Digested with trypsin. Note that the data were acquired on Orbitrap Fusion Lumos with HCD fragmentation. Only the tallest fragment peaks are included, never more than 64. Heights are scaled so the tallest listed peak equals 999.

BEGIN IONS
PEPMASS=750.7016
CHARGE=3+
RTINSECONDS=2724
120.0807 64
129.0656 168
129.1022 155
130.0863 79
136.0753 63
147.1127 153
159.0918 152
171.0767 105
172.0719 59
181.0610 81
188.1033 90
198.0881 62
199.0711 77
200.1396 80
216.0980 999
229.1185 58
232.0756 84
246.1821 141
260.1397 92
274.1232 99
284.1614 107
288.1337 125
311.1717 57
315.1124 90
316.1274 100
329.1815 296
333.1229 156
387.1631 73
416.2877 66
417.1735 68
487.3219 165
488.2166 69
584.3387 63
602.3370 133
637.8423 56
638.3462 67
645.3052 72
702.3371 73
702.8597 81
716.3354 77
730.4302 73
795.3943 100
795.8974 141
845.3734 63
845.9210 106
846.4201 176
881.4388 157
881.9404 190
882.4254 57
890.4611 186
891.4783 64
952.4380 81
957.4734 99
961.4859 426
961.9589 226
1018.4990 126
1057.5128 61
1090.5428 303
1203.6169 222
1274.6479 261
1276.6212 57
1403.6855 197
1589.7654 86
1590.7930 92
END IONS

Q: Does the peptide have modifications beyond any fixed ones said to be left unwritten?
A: Yes: carbamidomethylation on C4 and carbamidomethylation on C13.

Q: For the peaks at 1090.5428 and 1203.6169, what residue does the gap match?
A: The distance between the peaks is 113.0741, which fits the residue mass of leucine or isoleucine (L/I), 113.0841.

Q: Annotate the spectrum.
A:
b2: 216.0980
y10: 1090.5428
b3: 329.1815
y11: 1203.6169
y16++ M+1: 881.9404
y8: 890.4611
y15++ M+1: 846.4201
AG internal: 129.0656
y5: 487.3219
y16++: 881.4388
C(cam)AT internal: 333.1229
y1-H2O: 129.1022
y1: 147.1127
W immonium: 159.0918
y2: 246.1821
y14++ M+1: 795.8974
TW internal: 288.1337
y15++: 845.9210
y14++: 795.3943
WE internal: 316.1274
LC(cam) internal: 274.1232
TW-CO internal: 260.1397
a2: 188.1033
C(cam)AT-H2O internal: 315.1124
C(cam)A internal: 232.0756
y17-H2O++: 952.4380
y1-NH3: 130.0863
b2-NH3: 199.0711
WEA internal: 387.1631
TWE internal: 417.1735
y12++ M+1: 638.3462
y4: 416.2877
y6-H2O: 584.3387
b2-H2O: 198.0881
b3-H2O: 311.1717
y12++: 637.8423

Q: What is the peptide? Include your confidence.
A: TNLC(cam)ATWEALEAC(cam)KDAGLVK (very strong, 99%)

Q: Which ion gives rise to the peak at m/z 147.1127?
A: For m/z 147.1127, the assignment is y1: the last residue (K), charge 1+.

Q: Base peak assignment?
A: That's b2 at m/z 216.0980, in other words the first 2 residues (TN), charge 1+.